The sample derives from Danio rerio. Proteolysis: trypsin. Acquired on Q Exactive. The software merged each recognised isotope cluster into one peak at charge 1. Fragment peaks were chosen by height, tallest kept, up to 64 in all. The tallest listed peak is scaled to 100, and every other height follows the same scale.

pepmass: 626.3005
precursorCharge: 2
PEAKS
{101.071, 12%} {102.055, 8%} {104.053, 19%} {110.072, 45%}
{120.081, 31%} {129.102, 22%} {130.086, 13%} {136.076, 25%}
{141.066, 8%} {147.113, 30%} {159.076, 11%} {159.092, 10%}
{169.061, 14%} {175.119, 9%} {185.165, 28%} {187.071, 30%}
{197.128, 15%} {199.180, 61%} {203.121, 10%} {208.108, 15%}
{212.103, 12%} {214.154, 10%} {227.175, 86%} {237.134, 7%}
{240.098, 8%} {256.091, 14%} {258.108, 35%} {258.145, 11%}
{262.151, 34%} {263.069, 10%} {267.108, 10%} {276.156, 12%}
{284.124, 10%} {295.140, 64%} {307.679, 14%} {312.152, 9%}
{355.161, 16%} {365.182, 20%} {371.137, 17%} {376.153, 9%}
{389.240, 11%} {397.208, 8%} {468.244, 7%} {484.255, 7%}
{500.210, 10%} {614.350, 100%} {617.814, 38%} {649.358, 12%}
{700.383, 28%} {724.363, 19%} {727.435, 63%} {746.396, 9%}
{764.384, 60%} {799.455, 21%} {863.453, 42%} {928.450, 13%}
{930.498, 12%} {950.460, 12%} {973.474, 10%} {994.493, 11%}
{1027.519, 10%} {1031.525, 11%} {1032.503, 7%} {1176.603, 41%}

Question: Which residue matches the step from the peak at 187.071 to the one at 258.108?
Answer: The residue mass of alanine (A) is 71.037, which matches the gap of 71.037.

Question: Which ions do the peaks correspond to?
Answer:
y1 +K 147.113
y2 +E 276.156
y3 +L 389.240
y5 +M[+15.9949]L 649.358
y6 +D 764.384
y7 +V 863.453
y8 +M 994.493
b2 +EG 187.071
b3 +A 258.108
y1-H2O 129.102
y1-NH3 130.086
y2-H2O 258.145
y6-CH4SO 700.383
y7-CH4SO 799.455
y8-CH4SO 930.498
b2-H2O 169.061
b3-H2O 240.098
b4-H2O 371.137
a1 102.055
a2 159.076
internal DM[+15.9949]L 376.153
imm M 104.053

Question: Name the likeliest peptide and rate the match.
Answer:
  EGAMVDM[+15.9949]LLEK: 99%